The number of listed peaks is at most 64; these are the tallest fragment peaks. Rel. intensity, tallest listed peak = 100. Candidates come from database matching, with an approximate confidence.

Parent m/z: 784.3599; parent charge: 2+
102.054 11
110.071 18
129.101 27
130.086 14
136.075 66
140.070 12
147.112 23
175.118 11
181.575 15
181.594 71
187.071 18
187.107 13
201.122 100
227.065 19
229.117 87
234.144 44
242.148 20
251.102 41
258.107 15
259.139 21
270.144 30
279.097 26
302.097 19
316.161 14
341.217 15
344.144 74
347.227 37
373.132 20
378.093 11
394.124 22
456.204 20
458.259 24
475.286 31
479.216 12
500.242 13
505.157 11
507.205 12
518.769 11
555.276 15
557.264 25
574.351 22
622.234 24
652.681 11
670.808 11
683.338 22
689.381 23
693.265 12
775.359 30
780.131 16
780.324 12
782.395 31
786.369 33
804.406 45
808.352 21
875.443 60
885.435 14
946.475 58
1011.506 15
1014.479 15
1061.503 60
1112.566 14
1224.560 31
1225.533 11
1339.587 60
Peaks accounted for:
y(1)+	147.112
y(2)+	234.144
y(3)+	347.227
y(4)+	475.286
y(5)+	574.351
y(6)+	689.381
y(7)+	804.406
y(8)+	875.443
y(9)+	946.475
y(10)+	1061.503
y(11)+	1224.560
y(12)+	1339.587
b(2)+	229.117
b(3)+	344.144
b(4)+	507.205
b(5)+	622.234
b(6)+	693.265
y(1)-H2O+	129.101
y(1)-NH3+	130.086
y(4)-NH3+	458.259
a(2)+	201.122
p-H2O++	775.359
DA internal	187.071
QL internal	242.148
DY-CO internal	251.102
DAA internal	258.107
DY internal	279.097
ADD internal	302.097
VQL internal	341.217
DAAD internal	373.132
DYD internal	394.124
E immonium	102.054
Y immonium	136.075
Candidates, best first:
#1 VEDYDAADDVQLSK	near certain, 99%
Chemical formula: C66H102N16O28; Monoisotopic mass: 1566.7049 Da; Explained intensity: 67%; Protein match: Basal cell adhesion molecule (BCAM, P50895); Position in protein: 339-352; Protein's organism: Homo sapiens; Measured neutral mass: 1566.705 Da; Residues the ladder does not order: V1-E2

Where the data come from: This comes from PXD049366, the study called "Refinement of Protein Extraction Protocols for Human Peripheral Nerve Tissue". This sample is of Homo sapiens origin. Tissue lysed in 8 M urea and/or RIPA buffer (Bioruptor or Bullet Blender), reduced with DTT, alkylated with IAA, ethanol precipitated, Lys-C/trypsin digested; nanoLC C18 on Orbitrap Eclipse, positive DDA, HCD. Sample conditions: material: sural nerve tissue, fresh frozen; extract: RIPA buffer then 8 M urea, Bullet Blender; dose: 10000 µg tissue. The proteins had been digested by trypsin. Acquisition: HCD on Orbitrap Eclipse.